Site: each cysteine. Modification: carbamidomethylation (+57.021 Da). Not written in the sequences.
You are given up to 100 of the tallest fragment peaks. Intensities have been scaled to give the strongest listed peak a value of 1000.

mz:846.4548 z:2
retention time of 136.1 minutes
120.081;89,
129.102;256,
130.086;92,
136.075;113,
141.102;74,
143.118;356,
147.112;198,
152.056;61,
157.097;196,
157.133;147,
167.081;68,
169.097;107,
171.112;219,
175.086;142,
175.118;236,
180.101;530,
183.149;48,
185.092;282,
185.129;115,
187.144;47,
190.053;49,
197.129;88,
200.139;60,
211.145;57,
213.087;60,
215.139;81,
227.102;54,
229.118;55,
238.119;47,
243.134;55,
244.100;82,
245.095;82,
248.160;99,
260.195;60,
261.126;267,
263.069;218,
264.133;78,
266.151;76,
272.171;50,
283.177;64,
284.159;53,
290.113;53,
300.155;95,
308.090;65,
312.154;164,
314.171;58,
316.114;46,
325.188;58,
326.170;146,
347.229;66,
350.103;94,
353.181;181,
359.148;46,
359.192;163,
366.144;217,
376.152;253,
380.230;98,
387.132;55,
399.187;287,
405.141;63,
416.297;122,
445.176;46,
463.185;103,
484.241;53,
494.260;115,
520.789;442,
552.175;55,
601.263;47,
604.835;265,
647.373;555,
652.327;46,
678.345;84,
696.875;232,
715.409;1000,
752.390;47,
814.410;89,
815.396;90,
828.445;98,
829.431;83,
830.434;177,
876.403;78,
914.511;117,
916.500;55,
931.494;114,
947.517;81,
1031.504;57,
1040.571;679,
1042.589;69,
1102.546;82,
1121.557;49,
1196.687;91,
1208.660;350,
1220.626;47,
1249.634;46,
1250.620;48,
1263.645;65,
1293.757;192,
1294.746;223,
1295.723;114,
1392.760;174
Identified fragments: 143.118 (a2); 171.112 (b2); 175.118 (y1); 266.151 (int PAP); 300.155 (b3); 326.170 (int PLD); 353.181 (int PSPA); 416.297 (y3); 484.241 (b5); 494.260 (int PAPLD); 520.789 (y9²⁺); 604.835 (y11²⁺); 652.327 (b7); 696.875 (y13²⁺); 715.409 (y6); 752.390 (y14-H2O²⁺); 830.434 (y7); 1040.571 (y9); 1208.660 (y11)
Top candidate: GIEPSPAPLDPSDIKR (firm, 99%)
Formula: C74H122N20O25; Calculated monoisotopic mass: 1690.8890 Da; Precursor error: +3.6 ppm; Backbone bonds with an ion: 8 of 15; Order not fixed by the main ion series: G1-I2, P4-S5, P6-A7, P8-L9, P11-D13, I14-K15

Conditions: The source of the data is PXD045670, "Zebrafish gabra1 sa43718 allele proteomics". The sample originates from Danio rerio. Sample conditions: material: whole brain homogenate. The sample was digested using trypsin. The instrument in this experiment was Q Exactive.